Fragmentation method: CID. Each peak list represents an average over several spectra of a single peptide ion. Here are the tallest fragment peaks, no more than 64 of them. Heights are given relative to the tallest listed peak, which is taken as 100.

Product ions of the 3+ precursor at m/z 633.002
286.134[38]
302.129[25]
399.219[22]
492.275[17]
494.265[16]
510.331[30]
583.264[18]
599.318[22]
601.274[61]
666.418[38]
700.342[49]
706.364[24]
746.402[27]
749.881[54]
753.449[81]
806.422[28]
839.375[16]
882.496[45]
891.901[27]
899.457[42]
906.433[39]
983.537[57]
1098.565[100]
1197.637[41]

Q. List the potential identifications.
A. VGEISDVVDTESGVHIIK
Estimated confidence: 99%
Other contenders: none close

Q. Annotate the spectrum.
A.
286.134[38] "b3"
302.129[25] "int. SDV"
399.219[22] "b4"
492.275[17] "y9++"
494.265[16] "?"
510.331[30] "y4"
583.264[18] "b6-H2O"
599.318[22] "y11++"
601.274[61] "b6"
666.418[38] "y6"
700.342[49] "b7"
706.364[24] "y13++"
746.402[27] "?"
749.881[54] "y14++"
753.449[81] "y7"
806.422[28] "y15++"
839.375[16] "?"
882.496[45] "y8"
891.901[27] "?"
899.457[42] "y17++"
906.433[39] "?"
983.537[57] "y9"
1098.565[100] "y10"
1197.637[41] "y11"

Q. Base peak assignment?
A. Ion: y10. m/z: 1098.565. Corresponds to the last 10 residues (DTESGVHIIK), charge 1+.

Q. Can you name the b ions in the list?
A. b3, b4, b6 and b7.

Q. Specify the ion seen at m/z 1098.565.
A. m/z: 1098.565 | Ion: y10 | Description: the last 10 residues (DTESGVHIIK), charge 1+